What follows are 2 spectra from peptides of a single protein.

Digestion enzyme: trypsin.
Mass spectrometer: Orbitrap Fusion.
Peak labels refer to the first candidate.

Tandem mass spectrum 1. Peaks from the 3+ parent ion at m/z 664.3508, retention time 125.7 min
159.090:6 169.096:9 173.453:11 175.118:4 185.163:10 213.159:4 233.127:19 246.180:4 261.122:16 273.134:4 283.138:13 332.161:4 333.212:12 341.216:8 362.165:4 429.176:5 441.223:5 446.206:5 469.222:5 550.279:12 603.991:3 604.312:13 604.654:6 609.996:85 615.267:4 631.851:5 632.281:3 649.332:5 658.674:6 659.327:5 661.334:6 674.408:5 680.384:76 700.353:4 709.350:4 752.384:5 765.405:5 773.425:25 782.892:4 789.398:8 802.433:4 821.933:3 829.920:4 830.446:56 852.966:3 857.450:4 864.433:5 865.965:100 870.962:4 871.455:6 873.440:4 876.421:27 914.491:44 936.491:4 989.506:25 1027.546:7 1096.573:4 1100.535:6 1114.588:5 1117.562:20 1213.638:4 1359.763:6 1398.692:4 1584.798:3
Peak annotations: 246.180 y2 | 333.212 y3 | 674.408 y6 | 936.491 y8 | 631.851 y11(2+) | 1359.763 y12 | 680.384 y12(2+) | 773.425 y13(2+) | 830.446 y14(2+) | 865.965 y15(2+) | 914.491 y16(2+) | 609.996 y16(3+) | 261.122 b2 | 332.161 b3 | 446.206 b4 | 632.281 b5 | 659.327 b11(2+) | 765.405 b13(2+) | 829.920 b14(2+) | 873.440 b15(2+) | 821.933 y14-NH3(2+) | 857.450 y15-NH3(2+) | 429.176 b4-NH3 | 1398.692 b12-H2O | 700.353 b12-NH3(2+) | 864.433 b15-H2O(2+) | 233.127 a2 | 658.674 prec-NH3(3+) | 169.096 int PA | 185.163 int VL-CO | 213.159 int VL | 283.138 int PAN | 469.222 int PANW | 159.090 imm. W
Candidate peptides:
#1 YPANWPGLRFDVLESVK, confident, 99%

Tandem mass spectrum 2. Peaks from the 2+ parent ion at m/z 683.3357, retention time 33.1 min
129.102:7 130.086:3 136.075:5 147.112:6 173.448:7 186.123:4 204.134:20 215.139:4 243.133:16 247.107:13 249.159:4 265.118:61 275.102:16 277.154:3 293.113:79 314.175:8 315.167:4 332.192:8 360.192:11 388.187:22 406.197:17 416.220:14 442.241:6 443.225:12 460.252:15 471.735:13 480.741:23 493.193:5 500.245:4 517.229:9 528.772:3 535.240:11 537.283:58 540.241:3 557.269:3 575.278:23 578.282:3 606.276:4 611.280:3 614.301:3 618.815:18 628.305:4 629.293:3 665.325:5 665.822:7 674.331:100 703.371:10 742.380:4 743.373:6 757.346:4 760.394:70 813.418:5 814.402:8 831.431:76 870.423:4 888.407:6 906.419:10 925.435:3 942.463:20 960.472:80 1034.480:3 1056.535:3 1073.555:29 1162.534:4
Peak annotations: 147.112 y1 | 204.134 y2 | 332.192 y3 | 460.252 y4 | 575.278 y5 | 703.371 y6 | 760.394 y7 | 831.431 y8 | 416.220 y8(2+) | 960.472 y9 | 480.741 y9(2+) | 1073.555 y10 | 537.283 y10(2+) | 618.815 y11(2+) | 293.113 b2 | 406.197 b3 | 535.240 b4 | 606.276 b5 | 906.419 b8 | 1034.480 b9 | 1162.534 b10 | 129.102 y1-H2O | 130.086 y1-NH3 | 186.123 y2-H2O | 315.167 y3-NH3 | 442.241 y4-H2O | 443.225 y4-NH3 | 557.269 y5-H2O | 742.380 y7-H2O | 743.373 y7-NH3 | 813.418 y8-H2O | 814.402 y8-NH3 | 942.463 y9-H2O | 471.735 y9-H2O(2+) | 1056.535 y10-NH3 | 528.772 y10-NH3(2+) | 275.102 b2-H2O | 388.187 b3-H2O | 517.229 b4-H2O | 888.407 b8-H2O | 265.118 a2 | 578.282 a5 | 674.331 prec-H2O(2+) | 215.139 int IE-CO | 243.133 int IE | 249.159 int YI-CO | 277.154 int YI | 500.245 int KDQQ | 136.075 imm. Y
Candidate peptides:
#1 EYIEAGKDQQGK, confident, 99%

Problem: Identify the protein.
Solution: Class II fructose-1,6-bisphosphate aldolase (fba, A0A3E2VSQ5, Enterocloster citroniae).

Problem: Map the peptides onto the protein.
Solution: YPANWPGLRFDVLESVK (180-196), EYIEAGKDQQGK (244-255).

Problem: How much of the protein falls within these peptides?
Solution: 10% (29 of 287 residues).